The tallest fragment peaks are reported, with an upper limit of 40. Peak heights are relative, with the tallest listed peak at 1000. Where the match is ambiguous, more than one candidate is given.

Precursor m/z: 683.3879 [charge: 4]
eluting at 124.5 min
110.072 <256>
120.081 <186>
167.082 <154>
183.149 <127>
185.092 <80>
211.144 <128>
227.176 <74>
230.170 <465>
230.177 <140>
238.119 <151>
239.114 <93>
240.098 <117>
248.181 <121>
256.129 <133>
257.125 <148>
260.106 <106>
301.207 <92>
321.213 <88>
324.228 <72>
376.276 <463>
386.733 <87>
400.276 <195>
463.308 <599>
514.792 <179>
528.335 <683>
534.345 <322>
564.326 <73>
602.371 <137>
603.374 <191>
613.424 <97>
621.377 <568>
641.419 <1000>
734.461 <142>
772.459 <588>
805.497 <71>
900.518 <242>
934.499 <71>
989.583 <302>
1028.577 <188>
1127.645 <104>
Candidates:
* [+229.1629]-AVQLMQQVASNGATLPSALSASK[+229.1629] (high, 99%)
PTMs: a TMT 6/10/11-plex tag on the N-terminus and a TMT 6/10/11-plex tag on K23 | Precursor mass error: +2.7 ppm | Explained intensity: 79% | Bonds covered: 15 of 22 | Observed mass: 2729.522 Da
Matched peaks:
  167.082 int PS-18
  183.149 int LP-28
  185.092 int PS
  211.144 int LP
  230.170 cleaved tag
  238.119 int PSA-18
  256.129 int PSA
  257.125 int QQ
  260.106 int MQ
  301.207 b1
  376.276 y1
  400.276 b2
  463.308 y2
  528.335 b3
  534.345 y3
  613.424 a4
  621.377 y4
  641.419 b4
  734.461 y5
  772.459 b5
  805.497 y6
  900.518 b6
  989.583 y8
  1028.577 b7
  1127.645 b8

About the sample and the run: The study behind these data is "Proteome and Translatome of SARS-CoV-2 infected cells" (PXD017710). The sample was taken from Homo sapiens. Protease used: trypsin. Note that the data were acquired on Q Exactive HF with HCD fragmentation.